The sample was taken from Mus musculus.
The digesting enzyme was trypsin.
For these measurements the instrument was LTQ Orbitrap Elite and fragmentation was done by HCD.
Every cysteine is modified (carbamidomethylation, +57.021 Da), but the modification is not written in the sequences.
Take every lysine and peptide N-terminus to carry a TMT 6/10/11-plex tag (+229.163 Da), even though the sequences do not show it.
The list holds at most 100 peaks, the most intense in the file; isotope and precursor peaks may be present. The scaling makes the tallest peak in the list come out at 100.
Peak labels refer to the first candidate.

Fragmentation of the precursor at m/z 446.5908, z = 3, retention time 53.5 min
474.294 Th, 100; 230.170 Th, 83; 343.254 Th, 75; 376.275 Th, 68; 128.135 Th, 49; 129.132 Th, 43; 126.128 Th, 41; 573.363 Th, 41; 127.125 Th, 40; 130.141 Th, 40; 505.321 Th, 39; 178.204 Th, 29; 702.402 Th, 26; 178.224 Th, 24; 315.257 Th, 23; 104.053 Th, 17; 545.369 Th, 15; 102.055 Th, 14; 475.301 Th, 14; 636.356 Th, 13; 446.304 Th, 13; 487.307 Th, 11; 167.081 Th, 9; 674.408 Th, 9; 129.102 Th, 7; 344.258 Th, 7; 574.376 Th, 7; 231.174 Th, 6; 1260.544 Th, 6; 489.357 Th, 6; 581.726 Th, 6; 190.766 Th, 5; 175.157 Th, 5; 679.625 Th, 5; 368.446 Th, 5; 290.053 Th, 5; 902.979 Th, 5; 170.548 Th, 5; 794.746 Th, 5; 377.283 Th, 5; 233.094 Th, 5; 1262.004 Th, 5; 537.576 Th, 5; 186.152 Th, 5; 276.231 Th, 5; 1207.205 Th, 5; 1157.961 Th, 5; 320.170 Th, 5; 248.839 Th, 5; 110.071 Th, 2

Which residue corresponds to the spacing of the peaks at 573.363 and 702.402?
Observed difference: 129.039. Matching residue: glutamate (E). Residue mass: 129.043.

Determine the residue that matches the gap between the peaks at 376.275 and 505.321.
The step is 129.046; glutamate (E) has residue mass 129.043 and matches it.

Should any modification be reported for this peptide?
No, nothing to report.

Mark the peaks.
b2 = 474.294, intact tag = 230.170, b1 = 343.254, y1 = 376.275, reporter ion = 128.135, reporter ion = 129.132, reporter ion = 126.128, b3 = 573.363, reporter ion = 127.125, reporter ion = 130.141, y2 = 505.321, b4 = 702.402, a1 = 315.257, immonium M = 104.053, a3 = 545.369, immonium E = 102.055, b2+i = 475.301, y3 = 636.356, y2-18 = 487.307, a4 = 674.408, b1+i = 344.258, intact tag+i = 231.174

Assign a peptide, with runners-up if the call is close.
1. LMVEMEK, almost certain, 99%